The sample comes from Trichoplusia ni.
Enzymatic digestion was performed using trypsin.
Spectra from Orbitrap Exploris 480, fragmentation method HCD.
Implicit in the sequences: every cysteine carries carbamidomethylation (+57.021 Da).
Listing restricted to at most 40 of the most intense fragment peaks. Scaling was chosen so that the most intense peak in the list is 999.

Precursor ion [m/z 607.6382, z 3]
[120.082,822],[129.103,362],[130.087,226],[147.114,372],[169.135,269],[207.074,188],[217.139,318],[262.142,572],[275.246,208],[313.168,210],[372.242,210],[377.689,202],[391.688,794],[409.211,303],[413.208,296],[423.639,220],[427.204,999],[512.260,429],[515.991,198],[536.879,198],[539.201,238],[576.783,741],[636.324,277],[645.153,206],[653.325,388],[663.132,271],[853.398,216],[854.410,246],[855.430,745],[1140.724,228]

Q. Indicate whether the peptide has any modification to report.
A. No reportable modification.

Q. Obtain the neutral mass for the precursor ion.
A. M = (m/z − 1.00728) × 3 = 1819.893 Da.

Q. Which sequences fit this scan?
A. LMDRHEALGEFIFDK, probability 0.99

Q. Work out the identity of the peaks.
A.
- immonium F, 120.082
- y1-H2O, 129.103
- y1-NH3, 130.087
- y1, 147.114
- a2, 217.139
- y2, 262.142
- b6++, 391.688
- y3, 409.211
- b7++, 427.204
- b9++, 512.260
- b10++, 576.783
- b5, 653.325
- b7, 853.398
- y14++, 854.410
- y7, 855.430

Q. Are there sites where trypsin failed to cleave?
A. 1, C-terminal to R4.

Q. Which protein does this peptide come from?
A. Ferritin heavy chain (Fer1HCH, A0A7E5WTY7), residues 190 to 204.

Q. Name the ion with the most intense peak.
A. That peak, m/z 427.204, is b7++: the first 7 residues (LMDRHEA), charge 2+.

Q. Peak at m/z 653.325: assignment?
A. Ion b5 is the peak at m/z 653.325: the first 5 residues (LMDRH), charge 1+.